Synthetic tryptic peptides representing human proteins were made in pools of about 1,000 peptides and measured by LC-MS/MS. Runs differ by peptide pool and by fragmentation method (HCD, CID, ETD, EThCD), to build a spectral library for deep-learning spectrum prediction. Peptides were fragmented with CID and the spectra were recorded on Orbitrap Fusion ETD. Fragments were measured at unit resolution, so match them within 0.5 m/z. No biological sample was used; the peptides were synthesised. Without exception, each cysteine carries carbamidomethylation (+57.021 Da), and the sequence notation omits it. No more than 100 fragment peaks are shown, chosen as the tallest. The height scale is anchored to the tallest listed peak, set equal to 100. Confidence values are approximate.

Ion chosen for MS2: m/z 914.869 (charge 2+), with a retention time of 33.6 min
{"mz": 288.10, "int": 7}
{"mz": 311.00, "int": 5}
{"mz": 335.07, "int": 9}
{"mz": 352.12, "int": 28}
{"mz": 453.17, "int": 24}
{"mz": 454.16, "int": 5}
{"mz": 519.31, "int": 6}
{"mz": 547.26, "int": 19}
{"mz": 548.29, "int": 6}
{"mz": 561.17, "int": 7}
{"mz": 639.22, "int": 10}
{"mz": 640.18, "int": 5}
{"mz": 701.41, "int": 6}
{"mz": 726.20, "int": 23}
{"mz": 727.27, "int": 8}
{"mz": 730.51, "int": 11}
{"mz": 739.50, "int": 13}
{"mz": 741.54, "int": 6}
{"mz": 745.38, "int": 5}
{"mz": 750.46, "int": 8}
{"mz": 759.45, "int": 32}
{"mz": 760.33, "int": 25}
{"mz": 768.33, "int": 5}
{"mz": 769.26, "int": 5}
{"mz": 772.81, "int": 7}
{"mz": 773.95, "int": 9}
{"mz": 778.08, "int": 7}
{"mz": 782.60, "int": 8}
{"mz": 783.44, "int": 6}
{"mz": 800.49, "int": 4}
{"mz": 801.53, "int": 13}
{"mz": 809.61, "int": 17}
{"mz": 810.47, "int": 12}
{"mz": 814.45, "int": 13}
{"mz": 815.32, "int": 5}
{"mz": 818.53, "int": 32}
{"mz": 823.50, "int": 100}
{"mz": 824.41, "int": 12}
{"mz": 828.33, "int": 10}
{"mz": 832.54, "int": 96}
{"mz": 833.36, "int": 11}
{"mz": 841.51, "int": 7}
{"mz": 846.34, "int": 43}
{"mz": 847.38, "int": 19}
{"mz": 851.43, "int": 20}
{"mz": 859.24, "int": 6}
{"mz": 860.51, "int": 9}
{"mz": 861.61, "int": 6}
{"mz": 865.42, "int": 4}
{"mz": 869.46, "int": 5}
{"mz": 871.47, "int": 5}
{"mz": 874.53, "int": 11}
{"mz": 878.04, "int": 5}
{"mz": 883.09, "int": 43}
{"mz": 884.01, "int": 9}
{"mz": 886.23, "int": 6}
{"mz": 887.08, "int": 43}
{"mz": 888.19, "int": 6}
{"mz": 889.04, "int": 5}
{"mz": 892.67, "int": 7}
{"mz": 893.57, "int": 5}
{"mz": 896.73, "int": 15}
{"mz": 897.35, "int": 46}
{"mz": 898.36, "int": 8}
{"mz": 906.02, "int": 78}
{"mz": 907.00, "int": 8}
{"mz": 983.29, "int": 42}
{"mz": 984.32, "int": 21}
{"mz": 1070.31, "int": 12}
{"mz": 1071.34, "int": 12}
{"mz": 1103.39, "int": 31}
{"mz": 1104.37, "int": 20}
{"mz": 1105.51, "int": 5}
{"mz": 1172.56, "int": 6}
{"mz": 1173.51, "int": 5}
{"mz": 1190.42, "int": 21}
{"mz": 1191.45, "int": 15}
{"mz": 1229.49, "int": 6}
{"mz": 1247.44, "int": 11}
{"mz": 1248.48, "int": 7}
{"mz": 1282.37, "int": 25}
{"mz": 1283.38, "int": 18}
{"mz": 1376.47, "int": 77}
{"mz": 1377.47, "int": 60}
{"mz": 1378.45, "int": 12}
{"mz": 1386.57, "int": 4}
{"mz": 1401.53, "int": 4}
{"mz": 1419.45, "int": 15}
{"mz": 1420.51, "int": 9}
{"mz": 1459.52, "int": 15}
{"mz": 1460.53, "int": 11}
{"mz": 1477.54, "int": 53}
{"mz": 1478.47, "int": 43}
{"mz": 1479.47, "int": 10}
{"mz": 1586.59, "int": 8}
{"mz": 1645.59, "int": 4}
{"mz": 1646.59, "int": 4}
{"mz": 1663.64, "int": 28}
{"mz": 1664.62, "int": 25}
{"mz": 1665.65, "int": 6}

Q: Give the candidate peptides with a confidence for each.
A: FYVHPDSPCSGETWM(ox)
Certainty: high, 99%
Other candidates: none

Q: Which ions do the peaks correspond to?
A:
311.00  b2
335.07  y2-NH3
352.12  y2
453.17  y3
454.16  y3+i
519.31  a4
547.26  b4
548.29  b4+i
639.22  y5
640.18  y5+i
726.20  y6
727.27  y6+i
759.45  b6 or y13(2+)
828.33  b7-H2O
832.54  b14(2+) or y14-H2O(2+)
841.51  y14(2+)
846.34  b7
847.38  b7+i
886.23  y7
906.02  parent-H2O(2+)
983.29  y8
984.32  y8+i
1070.31  y9
1103.39  b9
1104.37  b9+i
1172.56  b10-H2O
1173.51  b10-H2O+i
1190.42  b10
1191.45  b10+i
1229.49  b11-H2O
1247.44  b11
1248.48  b11+i
1282.37  y11
1283.38  y11+i
1376.47  b12
1377.47  b12+i
1401.53  y12-H2O
1419.45  y12
1420.51  y12+i
1459.52  b13-H2O
1460.53  b13-H2O+i
1477.54  b13
1478.47  b13+i
1645.59  b14-H2O
1646.59  b14-H2O+i
1663.64  b14
1664.62  b14+i